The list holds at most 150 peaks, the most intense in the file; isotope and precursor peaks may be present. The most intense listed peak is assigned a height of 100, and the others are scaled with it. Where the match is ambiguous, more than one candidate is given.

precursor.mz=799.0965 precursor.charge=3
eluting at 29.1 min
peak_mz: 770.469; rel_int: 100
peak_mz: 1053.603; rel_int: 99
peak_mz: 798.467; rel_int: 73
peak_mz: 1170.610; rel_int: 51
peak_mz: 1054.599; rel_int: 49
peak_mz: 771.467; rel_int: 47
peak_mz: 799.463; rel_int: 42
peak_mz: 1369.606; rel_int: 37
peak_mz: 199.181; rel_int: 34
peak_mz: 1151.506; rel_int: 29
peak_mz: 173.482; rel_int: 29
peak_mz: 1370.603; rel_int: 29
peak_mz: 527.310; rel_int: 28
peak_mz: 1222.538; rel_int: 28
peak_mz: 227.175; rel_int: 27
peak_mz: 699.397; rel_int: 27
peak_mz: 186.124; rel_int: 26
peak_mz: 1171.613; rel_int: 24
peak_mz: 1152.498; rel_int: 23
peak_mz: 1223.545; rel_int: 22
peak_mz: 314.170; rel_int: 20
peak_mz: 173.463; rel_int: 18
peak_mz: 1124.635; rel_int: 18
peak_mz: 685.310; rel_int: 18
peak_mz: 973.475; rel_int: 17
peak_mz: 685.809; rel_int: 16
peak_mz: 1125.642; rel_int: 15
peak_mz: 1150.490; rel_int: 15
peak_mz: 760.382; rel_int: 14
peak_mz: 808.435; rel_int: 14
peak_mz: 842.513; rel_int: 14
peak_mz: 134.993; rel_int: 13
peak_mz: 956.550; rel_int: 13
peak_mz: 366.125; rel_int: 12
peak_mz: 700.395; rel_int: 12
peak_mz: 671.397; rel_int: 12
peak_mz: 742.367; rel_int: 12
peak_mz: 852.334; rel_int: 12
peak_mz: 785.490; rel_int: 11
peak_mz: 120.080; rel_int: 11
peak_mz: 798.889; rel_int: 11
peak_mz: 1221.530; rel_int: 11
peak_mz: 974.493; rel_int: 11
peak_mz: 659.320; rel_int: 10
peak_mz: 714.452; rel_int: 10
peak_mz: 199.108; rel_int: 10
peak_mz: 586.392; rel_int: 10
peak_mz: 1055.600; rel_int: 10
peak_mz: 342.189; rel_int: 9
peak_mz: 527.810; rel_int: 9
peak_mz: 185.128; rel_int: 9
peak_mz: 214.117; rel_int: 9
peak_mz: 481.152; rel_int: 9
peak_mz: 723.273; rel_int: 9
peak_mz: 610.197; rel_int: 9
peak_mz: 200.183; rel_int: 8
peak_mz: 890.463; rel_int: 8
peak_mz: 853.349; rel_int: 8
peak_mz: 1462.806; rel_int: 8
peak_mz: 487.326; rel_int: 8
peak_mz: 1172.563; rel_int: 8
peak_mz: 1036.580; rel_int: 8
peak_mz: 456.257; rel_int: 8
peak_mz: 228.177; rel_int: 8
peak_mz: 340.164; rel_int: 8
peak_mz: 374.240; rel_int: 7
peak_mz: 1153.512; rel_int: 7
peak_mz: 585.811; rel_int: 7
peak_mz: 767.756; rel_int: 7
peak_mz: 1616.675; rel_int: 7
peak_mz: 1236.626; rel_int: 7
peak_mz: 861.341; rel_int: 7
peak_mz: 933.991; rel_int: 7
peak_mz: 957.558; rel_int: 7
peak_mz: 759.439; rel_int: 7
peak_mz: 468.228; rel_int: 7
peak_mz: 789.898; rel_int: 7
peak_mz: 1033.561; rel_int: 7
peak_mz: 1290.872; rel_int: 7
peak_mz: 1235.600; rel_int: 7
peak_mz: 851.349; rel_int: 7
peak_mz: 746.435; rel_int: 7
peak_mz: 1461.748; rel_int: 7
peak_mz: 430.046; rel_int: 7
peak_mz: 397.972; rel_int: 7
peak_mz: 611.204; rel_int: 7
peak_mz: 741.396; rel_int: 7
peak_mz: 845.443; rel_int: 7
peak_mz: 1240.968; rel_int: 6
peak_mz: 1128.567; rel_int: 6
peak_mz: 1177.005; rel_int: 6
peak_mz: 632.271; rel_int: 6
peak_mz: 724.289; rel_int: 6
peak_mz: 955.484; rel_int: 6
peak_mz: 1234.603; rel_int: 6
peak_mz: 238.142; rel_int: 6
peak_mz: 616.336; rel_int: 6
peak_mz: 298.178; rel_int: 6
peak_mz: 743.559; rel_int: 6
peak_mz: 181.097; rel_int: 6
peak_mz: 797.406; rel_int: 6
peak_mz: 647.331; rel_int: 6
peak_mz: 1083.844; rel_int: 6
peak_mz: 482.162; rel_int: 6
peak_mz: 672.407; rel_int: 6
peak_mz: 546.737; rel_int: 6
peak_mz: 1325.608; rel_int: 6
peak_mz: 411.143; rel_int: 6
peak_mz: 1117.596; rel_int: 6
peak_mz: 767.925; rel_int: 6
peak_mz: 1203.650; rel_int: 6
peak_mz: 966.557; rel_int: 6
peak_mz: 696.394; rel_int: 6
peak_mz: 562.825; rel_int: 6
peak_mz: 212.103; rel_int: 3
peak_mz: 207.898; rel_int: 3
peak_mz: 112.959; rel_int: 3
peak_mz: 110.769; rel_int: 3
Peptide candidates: {"NVK(gg)DGLMTPTVAPNGAQVLQVK isolated at M+1": "99%"}
Modified residues: a diglycine remnant of ubiquitin on K3; Chemical formula: C103H176N30O33S; Calculated mass: 2393.2737 Da; Share of listed intensity explained: 24%; From protein: Retrotransposon-derived protein PEG10 (Peg10, Q7TN75); Taxon: Mus musculus; Neutral mass: 2394.268 Da (M+1 peak)
Explained peaks:
| m/z | ion |
|---|---|
| 186.12 | a(2) |
| 214.12 | b(2) |
| 298.18 | int PTV |
| 340.16 | int APNG |
| 374.24 | y(3) |
| 456.26 | b(3) |
| 487.33 | y(4) |
| 527.31 | y(10)++ |
| 527.81 | y(10)++ M+1 |
| 562.83 | y(11)++ |
| 586.39 | y(5) |
| 714.45 | y(6) |
| 741.40 | b(6) |
| 785.49 | y(7) |
| 842.51 | y(8) |
| 956.55 | y(9) |
| 957.56 | y(9) M+1 |
| 973.48 | b(8) |
| 1036.58 | y(10)-NH3 |
| 1053.60 | y(10) |
| 1054.60 | y(10) M+1 |
| 1055.60 | y(10) M+2 |
| 1124.64 | y(11) |
| 1125.64 | y(11) M+1 |

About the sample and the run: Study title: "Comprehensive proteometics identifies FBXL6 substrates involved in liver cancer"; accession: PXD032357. Material from Mus musculus was analysed. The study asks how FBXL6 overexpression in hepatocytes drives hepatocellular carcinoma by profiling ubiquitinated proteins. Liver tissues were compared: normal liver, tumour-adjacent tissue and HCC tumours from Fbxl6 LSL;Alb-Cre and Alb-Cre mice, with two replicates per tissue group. Experimental condition: material: liver tissue; health: hepatocellular carcinoma. Digest: trypsin. Instrument: Orbitrap Fusion (fragmentation by HCD).